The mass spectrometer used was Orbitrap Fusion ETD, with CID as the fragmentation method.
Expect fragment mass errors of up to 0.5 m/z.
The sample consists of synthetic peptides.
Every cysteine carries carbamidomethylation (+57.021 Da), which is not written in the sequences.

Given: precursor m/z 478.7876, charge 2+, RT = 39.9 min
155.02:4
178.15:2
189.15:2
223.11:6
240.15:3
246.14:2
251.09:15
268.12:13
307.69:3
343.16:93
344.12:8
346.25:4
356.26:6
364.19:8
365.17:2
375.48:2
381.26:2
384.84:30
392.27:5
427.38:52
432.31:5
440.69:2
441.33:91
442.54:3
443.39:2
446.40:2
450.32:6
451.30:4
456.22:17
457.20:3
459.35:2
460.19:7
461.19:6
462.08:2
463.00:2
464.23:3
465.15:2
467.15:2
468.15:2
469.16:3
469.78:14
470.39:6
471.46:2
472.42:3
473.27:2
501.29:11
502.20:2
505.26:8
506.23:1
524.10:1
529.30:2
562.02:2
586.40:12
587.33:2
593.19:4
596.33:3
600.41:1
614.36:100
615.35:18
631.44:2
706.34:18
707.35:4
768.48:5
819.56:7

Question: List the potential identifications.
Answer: HLLHLPGLG
Match probability: 0.99
Alternative assignments: nothing close

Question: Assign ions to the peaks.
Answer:
- y2+, 189.15
- a2+, 223.11
- y3+, 246.14
- b2+, 251.09
- y4+, 343.16
- b3-H2O+, 346.25
- b3+, 364.19
- b3+ M+1, 365.17
- b7++, 384.84
- b8++, 441.33
- y5+, 456.22
- y5+ M+1, 457.20
- p-H2O++, 469.78
- b4+, 501.29
- b4+ M+1, 502.20
- a5+, 586.40
- b5-H2O+, 596.33
- b5+, 614.36
- b5+ M+1, 615.35
- y7+, 706.34
- y7+ M+1, 707.35
- b7+, 768.48
- y8+, 819.56